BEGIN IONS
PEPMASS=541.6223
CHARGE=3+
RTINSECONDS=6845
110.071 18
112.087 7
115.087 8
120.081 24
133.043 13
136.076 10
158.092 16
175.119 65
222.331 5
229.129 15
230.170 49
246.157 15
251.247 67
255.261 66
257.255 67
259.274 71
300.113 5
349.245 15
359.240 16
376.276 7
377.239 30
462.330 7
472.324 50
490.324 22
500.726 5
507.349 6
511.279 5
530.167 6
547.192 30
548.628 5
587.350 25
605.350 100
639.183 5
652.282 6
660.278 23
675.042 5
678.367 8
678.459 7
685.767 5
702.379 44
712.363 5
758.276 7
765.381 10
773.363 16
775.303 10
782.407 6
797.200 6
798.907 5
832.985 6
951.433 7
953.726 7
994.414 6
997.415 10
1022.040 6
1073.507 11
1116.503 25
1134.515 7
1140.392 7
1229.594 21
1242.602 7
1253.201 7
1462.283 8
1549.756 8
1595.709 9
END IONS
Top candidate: (+229.16)-FIDC(+57.02)RDDLIAR
Probability: 0.99
Next best: nothing close
Formula: C67[13C]4H116N19[15N]O21S
Calculated monoisotopic mass: 1621.8449 Da
Precursor mass error: +0.1 ppm
Bond coverage: 10 of 10
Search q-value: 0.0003
Protein match: Lysophosphatidic acid phosphatase type 6 (MGAL_10B025704, A0A8B6HA94)
Residues: 178-188
Organism: Mytilus galloprovincialis
Measured neutral mass: 1621.845 Da
Fragment matches: Imm-R-17 112.09 | Imm-F 120.08 | Imm-C(cam) 133.04 | y(1)-17 158.09 | y(1) 175.12 | y(2)-17 229.13 | cleaved tag 230.17 | y(2) 246.16 | a(1) 349.25 | y(3) 359.24 | b(1) 377.24 | a(2) 462.33 | y(4) 472.32 | b(2) 490.32 | internal DC(+57.02)RD 547.19 | y(5) 587.35 | b(3) 605.35 | y(6) 702.38 | b(4) 765.38 | y(9)-17 1116.50 | b(7)-17 1134.52 | y(10)-17 1229.59

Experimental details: The sample was prepared from Mytilus galloprovincialis. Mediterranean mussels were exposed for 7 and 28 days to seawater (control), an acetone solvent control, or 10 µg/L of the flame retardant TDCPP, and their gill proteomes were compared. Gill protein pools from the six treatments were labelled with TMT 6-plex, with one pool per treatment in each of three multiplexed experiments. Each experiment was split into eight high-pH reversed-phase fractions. Experimental condition: run type: fraction series; material: gills; mixed conditions: control, solvent control (acetone) and TDCPP 10 µg/L at 7 and 28 days; extract: high pH reversed-phase peptide fraction; fraction: fraction 4. Protein cleavage by trypsin. For these measurements the instrument was LTQ Orbitrap Elite.